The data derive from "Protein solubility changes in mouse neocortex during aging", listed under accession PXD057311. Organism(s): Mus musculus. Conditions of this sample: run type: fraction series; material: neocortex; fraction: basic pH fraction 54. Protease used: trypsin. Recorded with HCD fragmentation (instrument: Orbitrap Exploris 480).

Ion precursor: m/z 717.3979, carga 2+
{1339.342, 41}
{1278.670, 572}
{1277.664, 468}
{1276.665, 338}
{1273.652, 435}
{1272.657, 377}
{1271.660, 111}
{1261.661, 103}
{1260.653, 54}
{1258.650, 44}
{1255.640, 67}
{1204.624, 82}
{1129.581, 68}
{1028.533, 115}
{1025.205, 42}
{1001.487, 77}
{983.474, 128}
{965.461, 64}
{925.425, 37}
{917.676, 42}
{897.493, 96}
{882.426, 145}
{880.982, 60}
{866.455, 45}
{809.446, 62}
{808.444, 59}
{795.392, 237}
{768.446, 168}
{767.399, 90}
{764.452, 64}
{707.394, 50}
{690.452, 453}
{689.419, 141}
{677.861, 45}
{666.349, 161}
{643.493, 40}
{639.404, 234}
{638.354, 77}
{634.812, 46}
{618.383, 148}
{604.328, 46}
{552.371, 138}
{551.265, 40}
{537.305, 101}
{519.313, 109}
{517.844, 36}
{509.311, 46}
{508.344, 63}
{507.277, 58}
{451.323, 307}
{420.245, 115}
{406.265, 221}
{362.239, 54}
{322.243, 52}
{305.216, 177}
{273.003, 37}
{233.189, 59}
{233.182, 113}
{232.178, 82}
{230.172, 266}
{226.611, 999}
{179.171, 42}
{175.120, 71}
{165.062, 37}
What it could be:
1. (+304.21)-TMEESTK(+304.21) | 0.99
Molecular formula: C48[13C]14H106N10[15N]4O21S
Error: +5.8 ppm
Matched intensity: 28%
Bond coverage: 6 of 6
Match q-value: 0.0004
Residues whose order the peaks leave open: none
Peak annotations: 451.323 y1 | 795.392 b4 | 639.404 y3 | 406.265 b1 | 305.216 intact tag | 768.446 y4 | 666.349 b3 | 882.426 b5 | 552.371 y2 | 983.474 b6 | 1028.533 y6 | 537.305 b2 | 897.493 y5 | 767.399 a4 | 638.354 a3 | 965.461 b6-H2O | 509.311 a2